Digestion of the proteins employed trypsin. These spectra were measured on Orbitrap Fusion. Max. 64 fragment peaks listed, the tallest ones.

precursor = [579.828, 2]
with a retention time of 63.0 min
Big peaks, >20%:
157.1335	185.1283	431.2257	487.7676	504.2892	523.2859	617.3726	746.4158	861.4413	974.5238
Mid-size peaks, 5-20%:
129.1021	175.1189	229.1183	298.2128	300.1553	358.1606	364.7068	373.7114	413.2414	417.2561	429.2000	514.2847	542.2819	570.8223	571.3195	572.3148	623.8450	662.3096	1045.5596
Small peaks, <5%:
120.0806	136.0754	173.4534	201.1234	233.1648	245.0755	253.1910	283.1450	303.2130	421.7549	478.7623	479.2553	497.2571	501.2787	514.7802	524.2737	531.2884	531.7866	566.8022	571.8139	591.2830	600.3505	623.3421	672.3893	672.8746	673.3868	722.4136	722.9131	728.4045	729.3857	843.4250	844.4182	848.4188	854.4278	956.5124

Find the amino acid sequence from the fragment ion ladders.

Precursor m/z 579.828 at 2+ works out to 1157.641 Da neutral mass.

From a start of water plus a proton (19.018), the y ions read from the C-terminal end:
y1 175.1189: +156.1011 = R
y2 303.2130: +128.0941 = K
y3 417.2561: +114.0431 = N
y4 504.2892: +87.0331 = S
y5 617.3726: +113.0834 = L/I
y6 746.4158: +129.0432 = E
y7 861.4413: +115.0255 = D
y8 974.5238: +113.0825 = L/I
y9 1045.5596: +71.0358 = A
Whole peptide (MH+) minus the last y ion: 113.09 = L/I

b ladder, read from the N-terminal end, beginning with a proton (1.007):
b2 185.1283: +184.1210 = maybe A + L/I; order not shown
b3 298.2128: +113.0845 = L/I
b4 413.2414: +115.0286 = D
b5 542.2819: +129.0405 = E

Spectrum assigned to IALDELSNKR (calc. 1157.640 Da). Note that the steps do not separate L from I.

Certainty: 99%
Peak annotations:
m/z 175.1189: y1 +R
m/z 303.2130: y2 +K
m/z 417.2561: y3 +N
m/z 504.2892: y4 +S
m/z 617.3726: y5 +L
m/z 746.4158: y6 +E
m/z 373.7114: y6++
m/z 861.4413: y7 +D
m/z 431.2257: y7++
m/z 974.5238: y8 +L
m/z 487.7676: y8++
m/z 1045.5596: y9 +A
m/z 523.2859: y9++
m/z 185.1283: b2 +IA
m/z 298.2128: b3 +L
m/z 413.2414: b4 +D
m/z 542.2819: b5 +E
m/z 600.3505: y5-NH3
m/z 728.4045: y6-H2O
m/z 729.3857: y6-NH3
m/z 364.7068: y6-H2O++
m/z 843.4250: y7-H2O
m/z 844.4182: y7-NH3
m/z 956.5124: y8-H2O
m/z 478.7623: y8-H2O++
m/z 479.2553: y8-NH3++
m/z 514.2847: y9-H2O++
m/z 524.2737: b5-H2O
m/z 157.1335: a2
m/z 570.8223: precursor-H2O++
m/z 571.3195: precursor-NH3++
m/z 201.1234: internal-LS
m/z 229.1183: internal-LD
m/z 245.0755: internal-DE
m/z 300.1553: internal-ALD
m/z 358.1606: internal-LDE
m/z 429.2000: internal-ALDE